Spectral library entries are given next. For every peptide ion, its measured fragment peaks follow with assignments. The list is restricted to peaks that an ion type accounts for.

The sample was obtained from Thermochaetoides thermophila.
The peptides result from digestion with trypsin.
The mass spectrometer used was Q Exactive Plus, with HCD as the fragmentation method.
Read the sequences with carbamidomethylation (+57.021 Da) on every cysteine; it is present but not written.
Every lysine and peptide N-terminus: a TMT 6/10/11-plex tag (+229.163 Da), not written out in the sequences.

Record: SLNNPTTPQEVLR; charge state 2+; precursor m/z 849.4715
175.118=0.35 y1
226.118=0.15 internal-PQ
230.169=0.59 intact tag
317.201=0.34 b1
355.160=0.24 internal-PQE
387.269=0.15 y3
430.284=0.25 b2
544.328=0.33 b3
630.377=0.15 a4
658.371=0.64 b4
741.423=0.34 y6
840.470=0.27 precursor-H2O²⁺
840.959=0.82 precursor-NH3²⁺
856.471=0.19 b6
957.517=0.46 b7
1040.571=1.00 y9
1154.612=0.19 y10
1268.656=0.31 y11
1381.739=0.18 y12
Match confidence: 99%

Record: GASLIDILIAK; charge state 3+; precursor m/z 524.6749
199.180=0.05 internal-LI-CO
201.123=0.03 internal-SL
227.175=0.02 internal-LI
229.118=0.06 internal-ID
230.169=0.05 intact tag
342.201=0.02 internal-LID
376.274=0.25 y1
445.259=0.04 b3
447.311=0.59 y2
530.348=0.02 a4
558.343=0.24 b4
560.395=0.47 y3
671.428=0.08 b5
673.479=0.14 y4
786.454=1.00 b6
871.545=0.02 a7
899.538=0.30 b7
1012.621=0.10 b8
Match confidence: 99%

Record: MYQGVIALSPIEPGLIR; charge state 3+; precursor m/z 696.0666
175.119=0.15 y1
230.170=0.13 intact tag
555.360=0.48 y5
652.331=0.10 b3
684.402=0.20 y6
709.352=0.67 b4
780.424=0.15 a5
797.488=0.11 y7
808.421=1.00 b5
894.539=0.90 y8
921.505=0.29 b6
981.571=0.53 y9
992.540=0.38 b7
1094.657=0.15 y10
1165.692=0.10 y11
Match confidence: 99%